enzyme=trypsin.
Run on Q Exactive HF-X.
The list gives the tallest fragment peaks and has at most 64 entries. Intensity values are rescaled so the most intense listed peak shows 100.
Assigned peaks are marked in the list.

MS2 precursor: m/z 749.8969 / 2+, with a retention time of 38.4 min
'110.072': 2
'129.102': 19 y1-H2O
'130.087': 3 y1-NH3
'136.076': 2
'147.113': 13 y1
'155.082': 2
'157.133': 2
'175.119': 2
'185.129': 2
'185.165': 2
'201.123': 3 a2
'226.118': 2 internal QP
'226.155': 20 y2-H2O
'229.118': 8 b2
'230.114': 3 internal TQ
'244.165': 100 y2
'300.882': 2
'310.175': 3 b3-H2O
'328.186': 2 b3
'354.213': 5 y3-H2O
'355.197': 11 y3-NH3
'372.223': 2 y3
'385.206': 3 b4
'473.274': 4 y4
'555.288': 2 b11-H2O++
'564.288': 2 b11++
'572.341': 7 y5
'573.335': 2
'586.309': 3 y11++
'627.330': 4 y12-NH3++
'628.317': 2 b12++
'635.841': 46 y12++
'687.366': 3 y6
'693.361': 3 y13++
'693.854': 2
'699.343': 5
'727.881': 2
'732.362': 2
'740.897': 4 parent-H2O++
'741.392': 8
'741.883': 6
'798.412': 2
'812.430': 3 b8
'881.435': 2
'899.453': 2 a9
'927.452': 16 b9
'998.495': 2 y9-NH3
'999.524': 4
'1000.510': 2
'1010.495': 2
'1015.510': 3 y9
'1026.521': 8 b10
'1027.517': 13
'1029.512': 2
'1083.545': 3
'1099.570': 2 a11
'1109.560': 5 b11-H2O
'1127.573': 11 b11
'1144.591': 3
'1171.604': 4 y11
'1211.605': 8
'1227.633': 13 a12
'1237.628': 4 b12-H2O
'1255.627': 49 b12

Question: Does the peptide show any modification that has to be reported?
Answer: Yes (deamidation on N9).

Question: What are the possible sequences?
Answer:
  LDVGVGRDN[+0.9840]VTQPK (0.99)

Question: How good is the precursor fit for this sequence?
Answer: The m/z calculates to 749.8966, so the error is +0.4 ppm.

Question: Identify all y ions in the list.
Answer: y1, y2, y3, y4, y5, y6, y9, y11, y12 and y13.

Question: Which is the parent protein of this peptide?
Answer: Metal cation symporter ZIP14 (Slc39a14, A0A8C2MQ63), residues 78 to 91.

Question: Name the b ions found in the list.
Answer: b2, b3, b4, b8, b9, b10, b11 and b12.